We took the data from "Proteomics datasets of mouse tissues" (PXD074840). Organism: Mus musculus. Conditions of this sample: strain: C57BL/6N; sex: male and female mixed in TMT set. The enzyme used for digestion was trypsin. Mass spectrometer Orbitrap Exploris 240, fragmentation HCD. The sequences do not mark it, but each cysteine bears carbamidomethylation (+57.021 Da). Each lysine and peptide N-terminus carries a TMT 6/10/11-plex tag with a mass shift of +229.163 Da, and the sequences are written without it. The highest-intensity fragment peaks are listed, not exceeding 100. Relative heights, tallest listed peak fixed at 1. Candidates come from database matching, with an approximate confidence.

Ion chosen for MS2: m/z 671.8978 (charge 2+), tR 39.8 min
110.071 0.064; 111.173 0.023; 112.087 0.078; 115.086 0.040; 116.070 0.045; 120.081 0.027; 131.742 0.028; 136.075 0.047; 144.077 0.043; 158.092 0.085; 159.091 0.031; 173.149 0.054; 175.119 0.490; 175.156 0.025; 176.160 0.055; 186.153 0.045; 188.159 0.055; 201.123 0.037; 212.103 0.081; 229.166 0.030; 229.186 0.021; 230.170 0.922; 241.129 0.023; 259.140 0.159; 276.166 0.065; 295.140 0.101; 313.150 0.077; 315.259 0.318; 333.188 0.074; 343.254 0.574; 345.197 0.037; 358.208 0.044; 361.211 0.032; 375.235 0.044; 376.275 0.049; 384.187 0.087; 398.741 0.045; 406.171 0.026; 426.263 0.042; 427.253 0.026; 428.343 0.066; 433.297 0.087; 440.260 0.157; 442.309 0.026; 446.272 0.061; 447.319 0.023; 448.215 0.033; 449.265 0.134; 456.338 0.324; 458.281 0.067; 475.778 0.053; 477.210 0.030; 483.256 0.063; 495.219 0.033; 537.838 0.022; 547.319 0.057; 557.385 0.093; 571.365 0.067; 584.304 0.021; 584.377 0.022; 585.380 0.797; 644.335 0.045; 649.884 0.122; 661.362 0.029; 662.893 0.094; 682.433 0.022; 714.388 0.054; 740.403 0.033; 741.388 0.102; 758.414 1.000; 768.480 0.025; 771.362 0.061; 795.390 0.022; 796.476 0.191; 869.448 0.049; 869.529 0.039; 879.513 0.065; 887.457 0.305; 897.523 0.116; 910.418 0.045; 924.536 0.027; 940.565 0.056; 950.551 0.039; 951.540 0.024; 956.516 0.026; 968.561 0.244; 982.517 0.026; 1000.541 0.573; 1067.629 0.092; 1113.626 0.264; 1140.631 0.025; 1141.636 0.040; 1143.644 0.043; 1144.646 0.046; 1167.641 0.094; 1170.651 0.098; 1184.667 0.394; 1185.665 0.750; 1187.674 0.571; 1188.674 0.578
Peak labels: 112.087 -> imm(R-17), 158.092 -> y1-17, 175.119 -> y1, 201.123 -> int VT, 212.103 -> int PN, 230.170 -> tag ion, 259.140 -> y2-17, 276.166 -> y2, 295.140 -> int PNT-18, 313.150 -> int PNT, 315.259 -> a1, 343.254 -> b1, 358.208 -> y3-17, 375.235 -> y3, 384.187 -> int PNTA, 428.343 -> a2, 446.272 -> y4, 456.338 -> b2, 483.256 -> int PNTAV, 547.319 -> y5, 557.385 -> a3, 584.304 -> int PNTAVT, 585.380 -> b3, 644.335 -> y6-17, 661.362 -> y6, 662.893 -> parent-18^2+, 682.433 -> b4, 740.403 -> y7-18, 741.388 -> y7-17, 758.414 -> y7, 768.480 -> a5, 796.476 -> b5, 869.448 -> y8-18, 869.529 -> a6, 879.513 -> b6-18, 887.457 -> y8, 897.523 -> b6, 940.565 -> a7, 950.551 -> b7-18, 951.540 -> b7-17, 968.561 -> b7, 1000.541 -> y9, 1067.629 -> b8
Peptide call: LIEPNTAVTR (0.99)
PTMs: only the fixed ones
Monoisotopic mass: 1341.7819 Da
Precursor mass error: -0.6 ppm
Matched intensity: 61%
Source protein: 4-hydroxy-2-oxoglutarate aldolase, mitochondrial (Hoga1, Q9DCU9)
Taxon: Mus musculus
Measured neutral mass: 1341.781 Da
Residues whose order the peaks leave open: none
Likely also present: DLLPPEDASR, charge 2, m/z 671.36; its peaks: 333.188 -> y3, 448.215 -> y4, 458.281 -> b2, 571.365 -> b3, 771.362 -> y7